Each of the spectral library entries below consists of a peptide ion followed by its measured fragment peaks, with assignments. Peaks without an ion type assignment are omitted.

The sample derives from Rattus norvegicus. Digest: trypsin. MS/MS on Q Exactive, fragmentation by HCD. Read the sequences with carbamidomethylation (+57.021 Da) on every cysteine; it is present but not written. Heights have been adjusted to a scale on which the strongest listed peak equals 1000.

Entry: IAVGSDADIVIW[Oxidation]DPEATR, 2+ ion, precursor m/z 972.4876
> [157.13,139] (a2)
> [175.12,97] (y1)
> [185.13,283] (b2)
> [573.30,1000] (y5)
> [688.32,169] (y6)
> [729.34,134] (b8)
> [890.40,354] (y7)
> [1003.48,494] (y8)
> [1102.57,418] (y9)
> [1215.62,186] (y10)
> [1330.65,186] (y11)
> [1516.72,103] (y13)
> [1660.79,125] (y15)
Certainty: high